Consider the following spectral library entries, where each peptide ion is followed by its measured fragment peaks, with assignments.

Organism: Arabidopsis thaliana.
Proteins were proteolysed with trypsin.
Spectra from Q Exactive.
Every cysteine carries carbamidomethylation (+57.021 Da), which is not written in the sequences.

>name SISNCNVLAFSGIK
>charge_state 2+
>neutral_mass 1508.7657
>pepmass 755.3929
404.255/27 [y4]
551.319/31 [y5]
575.259/12
622.359/55 [y6]
735.445/92 [y7]
834.523/29 [y8]
899.558/41
948.558/50 [y9]
1108.583/50 [y10]
1309.659/100 [y12]
Probability: 99%

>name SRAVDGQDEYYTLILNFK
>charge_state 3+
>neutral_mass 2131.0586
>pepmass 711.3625
408.230/23 [y3]
414.227/10
474.209/5
489.274/4
514.343/6
521.312/28 [y4]
529.276/26 [b5]
537.257/11
547.302/6
556.383/5
576.322/8
586.291/13 [b6]
590.327/5
596.814/5
604.849/9
621.411/14
627.424/7
634.395/32 [y5]
646.313/6
652.336/8
661.354/15
661.846/13
674.853/16
680.816/17
686.365/6
703.364/9
714.391/35
729.306/5
742.949/5
747.484/34 [y6]
758.412/19
765.425/9
768.876/9
775.386/5
779.960/61
808.460/27
829.380/52 [b8]
832.396/5
836.499/16
848.526/46 [y7]
865.508/5
866.769/5
894.014/12
903.482/12
910.453/7
912.957/6
930.435/18 [a9]
932.479/26
941.428/4
951.030/10
958.424/100 [b9]
1000.519/6
1008.544/34
1011.590/46 [y8]
1026.499/12
1037.569/5
1045.563/21
1093.492/21 [a10]
1121.488/77 [b10]
1174.655/24 [y9]
1192.612/14
1201.690/9
1367.571/13
1385.598/15 [b12]
Probability: 99%